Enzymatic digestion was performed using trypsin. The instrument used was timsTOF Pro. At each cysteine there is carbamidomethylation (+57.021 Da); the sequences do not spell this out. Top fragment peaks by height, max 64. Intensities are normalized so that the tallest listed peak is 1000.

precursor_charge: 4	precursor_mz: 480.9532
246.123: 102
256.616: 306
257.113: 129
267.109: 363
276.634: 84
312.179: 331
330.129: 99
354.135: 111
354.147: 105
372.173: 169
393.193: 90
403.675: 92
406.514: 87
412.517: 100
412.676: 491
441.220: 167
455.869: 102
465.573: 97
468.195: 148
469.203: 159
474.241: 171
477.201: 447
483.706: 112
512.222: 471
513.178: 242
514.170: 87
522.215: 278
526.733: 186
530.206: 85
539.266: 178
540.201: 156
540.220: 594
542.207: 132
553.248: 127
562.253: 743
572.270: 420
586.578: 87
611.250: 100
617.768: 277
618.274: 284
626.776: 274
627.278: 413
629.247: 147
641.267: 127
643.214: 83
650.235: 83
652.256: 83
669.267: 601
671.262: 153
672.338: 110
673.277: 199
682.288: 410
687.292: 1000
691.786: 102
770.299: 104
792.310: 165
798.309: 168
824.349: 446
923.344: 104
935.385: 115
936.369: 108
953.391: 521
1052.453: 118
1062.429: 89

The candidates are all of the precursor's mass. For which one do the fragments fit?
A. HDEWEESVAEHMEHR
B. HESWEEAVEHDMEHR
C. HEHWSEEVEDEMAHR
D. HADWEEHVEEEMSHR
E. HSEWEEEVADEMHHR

HESWEEAVEHDMEHR (B). Series b and y, matched ions: 3 for A, 18 for B, 3 for C, 1 for D and 10 for E.

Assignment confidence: near certain, 99%
Fragment assignments:
m/z 267.11: b(2)
m/z 312.18: y(2)
m/z 330.13: internal-EEA
m/z 354.15: b(3)
m/z 403.68: y(6)-H2O++
m/z 412.68: y(6)++
m/z 441.22: y(3)
m/z 468.20: y(7)-H2O++
m/z 477.20: y(7)++
m/z 513.18: internal-EHDM
m/z 522.22: b(4)-H2O
m/z 526.73: y(8)++
m/z 540.22: b(4)
m/z 553.25: y(9)-H2O++
m/z 562.25: y(9)++
m/z 572.27: y(4)
m/z 617.77: b(10)++
m/z 618.27: b(10)++ 13C
m/z 626.78: y(10)++
m/z 627.28: y(10)++ 13C
m/z 641.27: a(5)
m/z 669.27: b(5)
m/z 682.29: y(11)-H2O++
m/z 687.29: y(5)
m/z 798.31: b(6)
m/z 824.35: y(6)
m/z 935.39: y(7)-H2O
m/z 936.37: y(7)-NH3
m/z 953.39: y(7)
m/z 1052.45: y(8)